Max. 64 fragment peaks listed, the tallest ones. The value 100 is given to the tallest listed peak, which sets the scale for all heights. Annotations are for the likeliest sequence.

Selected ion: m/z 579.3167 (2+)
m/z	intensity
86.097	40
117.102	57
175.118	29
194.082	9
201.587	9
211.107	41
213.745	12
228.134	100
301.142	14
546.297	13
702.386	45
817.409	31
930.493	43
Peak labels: 86.097 imm L/I; 175.118 y1; 211.107 b2-17; 228.134 b2; 546.297 y5; 702.386 y7; 817.409 y8; 930.493 y9
Proposed sequence: VQIDGVVQSGR, 0.99
Modifications: none | Calculated monoisotopic mass: 1156.6200 Da | Bond coverage: 5 of 10 | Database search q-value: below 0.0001 | Precursor neutral mass: 1156.619 Da | Stretches of unproven order: V1-Q2, G5-V6, V7-G10

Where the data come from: The specimen is from Microbacterium sp. LEw-1055. Sample conditions: strain: Viu22. Proteins were digested with trypsin. Data acquired on Q Exactive HF.